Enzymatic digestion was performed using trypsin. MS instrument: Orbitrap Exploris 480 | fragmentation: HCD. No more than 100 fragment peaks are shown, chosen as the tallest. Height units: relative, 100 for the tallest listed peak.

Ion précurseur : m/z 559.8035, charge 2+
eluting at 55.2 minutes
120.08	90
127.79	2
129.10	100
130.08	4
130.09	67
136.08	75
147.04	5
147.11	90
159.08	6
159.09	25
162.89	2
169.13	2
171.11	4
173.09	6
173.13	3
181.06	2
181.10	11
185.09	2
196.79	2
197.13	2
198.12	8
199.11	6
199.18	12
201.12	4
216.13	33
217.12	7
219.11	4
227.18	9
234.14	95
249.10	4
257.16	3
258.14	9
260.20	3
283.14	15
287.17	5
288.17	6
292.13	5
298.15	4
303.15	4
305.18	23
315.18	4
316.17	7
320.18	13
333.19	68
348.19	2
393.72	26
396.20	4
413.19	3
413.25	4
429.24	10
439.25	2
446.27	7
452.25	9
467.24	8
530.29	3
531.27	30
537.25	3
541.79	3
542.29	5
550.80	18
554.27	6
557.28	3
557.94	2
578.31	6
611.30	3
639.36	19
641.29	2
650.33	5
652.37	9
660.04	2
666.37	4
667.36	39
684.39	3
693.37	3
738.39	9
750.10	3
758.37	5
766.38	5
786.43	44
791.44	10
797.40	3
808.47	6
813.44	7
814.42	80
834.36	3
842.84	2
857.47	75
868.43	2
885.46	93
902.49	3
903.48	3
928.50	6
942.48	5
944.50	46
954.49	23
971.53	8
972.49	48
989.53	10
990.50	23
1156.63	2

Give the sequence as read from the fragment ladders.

The 2+ precursor ion, m/z 559.8035, has neutral mass 1117.592 Da.

We read the y series from the C-terminus, starting from water plus a proton (19.018):
y1 147.11: +128.09 = K
y2 234.14: +87.03 = S
y3 305.18: +71.04 = A
y4 452.25: +147.07 = F
y6 652.37: +200.12 = a gap that fits L/I + S, or T + V (order open)
y7 808.47: +156.10 = R
y8 971.53: +163.06 = Y
MH+ - last y ion: 147.07 = F

b series, read from the N-terminus, starting from a proton (1.007):
b? 467.24: +466.23 = an unassigned stretch
b? 554.27: +87.03 = S
b? 667.36: +113.09 = L/I
b? 814.42: +147.06 = F
b? 885.46: +71.04 = A
b? 972.49: +87.03 = S
Step from the final b ion to the whole peptide (MH+ - H2O): 128.10 = K

For the matched peptide, FYRSLFASK, the calculated mass is 1117.592 Da. Note that the steps do not separate L from I.

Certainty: 99%
Explained peaks:
m/z 129.10: y1-H2O
m/z 234.14: y2
m/z 885.46: b7
m/z 147.11: y1
m/z 120.08: immonium F
m/z 814.42: b6
m/z 857.47: a7
m/z 136.08: immonium Y
m/z 130.09: y1-NH3
m/z 972.49: b8
m/z 944.50: a8
m/z 786.43: a6
m/z 667.36: b5
m/z 216.13: y2-H2O
m/z 305.18: y3
m/z 954.49: b8-H2O
m/z 639.36: a5
m/z 550.80: precursor-H2O(2+)
m/z 283.14: a2
m/z 791.44: y7-NH3
m/z 452.25: y4
m/z 652.37: y6
m/z 971.53: y8
m/z 467.24: b3
m/z 217.12: y2-NH3
m/z 808.47: y7
m/z 554.27: b4
m/z 159.08: internal AS
m/z 650.33: b5-NH3
m/z 287.17: y3-H2O
m/z 219.11: internal FA
m/z 201.12: internal SL
m/z 537.25: b4-NH3
m/z 797.40: b6-NH3
m/z 173.13: internal SL-CO
m/z 348.19: internal SLF
m/z 439.25: a3